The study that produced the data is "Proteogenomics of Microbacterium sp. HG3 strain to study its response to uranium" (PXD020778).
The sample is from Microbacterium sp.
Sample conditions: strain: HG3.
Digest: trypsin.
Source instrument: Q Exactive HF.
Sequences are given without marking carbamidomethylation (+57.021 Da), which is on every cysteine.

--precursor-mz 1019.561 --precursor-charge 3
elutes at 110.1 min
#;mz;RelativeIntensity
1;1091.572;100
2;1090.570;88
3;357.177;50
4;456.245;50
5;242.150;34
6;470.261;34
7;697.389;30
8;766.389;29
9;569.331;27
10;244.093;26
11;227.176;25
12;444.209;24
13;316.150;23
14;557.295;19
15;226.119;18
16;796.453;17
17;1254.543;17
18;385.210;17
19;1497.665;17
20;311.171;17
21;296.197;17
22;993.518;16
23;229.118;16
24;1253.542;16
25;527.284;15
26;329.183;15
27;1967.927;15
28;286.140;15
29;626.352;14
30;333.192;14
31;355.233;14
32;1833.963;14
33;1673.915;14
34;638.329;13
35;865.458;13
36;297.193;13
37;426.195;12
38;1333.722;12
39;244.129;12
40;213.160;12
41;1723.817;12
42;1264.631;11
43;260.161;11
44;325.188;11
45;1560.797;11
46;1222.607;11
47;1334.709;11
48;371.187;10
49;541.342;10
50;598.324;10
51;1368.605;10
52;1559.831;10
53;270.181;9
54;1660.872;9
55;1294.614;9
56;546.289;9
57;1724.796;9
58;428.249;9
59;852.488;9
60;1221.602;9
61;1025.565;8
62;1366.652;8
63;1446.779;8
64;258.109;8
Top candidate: AVVDAIGAVQTGPGDRPVEPVVLQSIDIVAA, probability 0.90
Mods: none
Molecular formula: C135H226N36O44
Calculated mass: 3055.6554 Da
Intensity explained: 23%
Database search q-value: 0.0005
Annotation: [(242.15, "y3-H2O"), (260.16, "y3"), (270.18, "b3"), (385.21, "b4"), (428.25, "a5"), (456.25, "b5"), (470.26, "y5-H2O"), (569.33, "b6"), (626.35, "b7"), (697.39, "b8"), (796.45, "b9"), (1025.57, "b11"), (1333.72, "b27-H2O²⁺")]
Probably co-isolated: ILQDPDTTFRFDASDLMPGAVGAGTFWK (3+, m/z 1019.50): b2 227.18, y2 333.19, b3 355.23, y5 638.33, y7 766.39, y8 865.46, y10 993.52, y11 1090.57, y12 1221.60